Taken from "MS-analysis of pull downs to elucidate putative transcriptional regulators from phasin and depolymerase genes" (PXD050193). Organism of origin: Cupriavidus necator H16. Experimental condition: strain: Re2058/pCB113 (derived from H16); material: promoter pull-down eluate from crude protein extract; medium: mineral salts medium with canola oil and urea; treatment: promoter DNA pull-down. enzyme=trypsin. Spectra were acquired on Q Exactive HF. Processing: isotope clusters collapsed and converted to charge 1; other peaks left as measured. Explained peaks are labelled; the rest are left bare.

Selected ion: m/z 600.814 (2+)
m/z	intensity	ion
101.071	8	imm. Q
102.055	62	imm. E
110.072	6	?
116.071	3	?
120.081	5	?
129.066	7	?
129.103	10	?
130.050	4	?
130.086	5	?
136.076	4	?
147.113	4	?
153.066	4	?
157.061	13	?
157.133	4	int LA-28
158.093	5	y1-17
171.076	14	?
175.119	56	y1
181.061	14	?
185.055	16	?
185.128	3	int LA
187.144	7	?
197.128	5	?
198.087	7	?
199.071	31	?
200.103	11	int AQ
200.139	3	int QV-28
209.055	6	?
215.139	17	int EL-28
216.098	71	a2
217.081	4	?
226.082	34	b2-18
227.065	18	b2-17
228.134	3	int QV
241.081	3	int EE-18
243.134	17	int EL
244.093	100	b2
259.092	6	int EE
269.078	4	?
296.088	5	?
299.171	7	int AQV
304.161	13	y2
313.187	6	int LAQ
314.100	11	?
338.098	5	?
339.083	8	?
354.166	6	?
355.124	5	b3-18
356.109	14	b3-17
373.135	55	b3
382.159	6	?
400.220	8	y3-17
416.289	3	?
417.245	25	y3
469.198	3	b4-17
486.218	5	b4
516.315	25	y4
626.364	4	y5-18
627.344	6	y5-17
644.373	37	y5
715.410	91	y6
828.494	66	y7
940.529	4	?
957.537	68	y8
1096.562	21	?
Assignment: NEELAQVLER
Certainty: confident
Mods: none | Calculated mass: 1199.6146 Da | Share of listed intensity explained: 78% | Bonds covered: 8 of 9 | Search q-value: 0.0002 | Species: Cupriavidus necator | Precursor neutral mass: 1199.613 Da